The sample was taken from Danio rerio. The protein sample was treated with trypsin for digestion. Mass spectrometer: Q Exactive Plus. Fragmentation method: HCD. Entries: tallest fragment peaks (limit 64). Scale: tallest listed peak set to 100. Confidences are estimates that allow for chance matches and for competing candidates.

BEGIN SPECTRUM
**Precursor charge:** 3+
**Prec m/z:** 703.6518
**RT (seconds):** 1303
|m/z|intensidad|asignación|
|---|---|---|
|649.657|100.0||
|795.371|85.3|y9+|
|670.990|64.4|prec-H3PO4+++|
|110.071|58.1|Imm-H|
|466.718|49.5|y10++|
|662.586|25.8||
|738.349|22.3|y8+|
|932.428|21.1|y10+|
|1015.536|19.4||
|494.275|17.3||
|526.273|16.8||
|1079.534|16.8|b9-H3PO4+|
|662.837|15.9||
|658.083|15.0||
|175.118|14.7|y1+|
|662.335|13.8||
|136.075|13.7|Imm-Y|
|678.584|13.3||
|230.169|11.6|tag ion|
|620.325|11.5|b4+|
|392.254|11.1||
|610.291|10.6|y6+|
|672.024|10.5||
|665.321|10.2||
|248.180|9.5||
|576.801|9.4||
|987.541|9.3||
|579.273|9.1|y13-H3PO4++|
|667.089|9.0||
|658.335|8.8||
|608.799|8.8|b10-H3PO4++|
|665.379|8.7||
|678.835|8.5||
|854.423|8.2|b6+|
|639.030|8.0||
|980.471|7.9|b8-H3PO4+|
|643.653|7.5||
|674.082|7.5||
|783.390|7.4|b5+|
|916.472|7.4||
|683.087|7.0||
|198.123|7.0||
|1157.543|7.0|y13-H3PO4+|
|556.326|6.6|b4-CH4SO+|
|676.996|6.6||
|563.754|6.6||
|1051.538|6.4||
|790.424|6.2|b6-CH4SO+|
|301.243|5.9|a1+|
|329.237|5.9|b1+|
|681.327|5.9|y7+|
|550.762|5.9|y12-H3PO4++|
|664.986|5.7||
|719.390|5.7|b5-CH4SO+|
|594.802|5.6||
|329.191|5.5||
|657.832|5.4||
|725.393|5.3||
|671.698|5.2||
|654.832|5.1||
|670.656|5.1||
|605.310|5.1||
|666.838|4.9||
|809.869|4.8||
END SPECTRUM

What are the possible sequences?
[+229.1629]-VSGM[+15.9949]YAGS[+79.9663]VHGGAGGYGTR
Estimated confidence: 99%

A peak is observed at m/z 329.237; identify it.
m/z 329.237: b1+, the first residue (V), charge 1+.

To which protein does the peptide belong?
Keratin 91 (krt91, Q6DHB6), residues 34 to 52.

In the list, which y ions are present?
y1, y6, y7, y8, y9 and y10.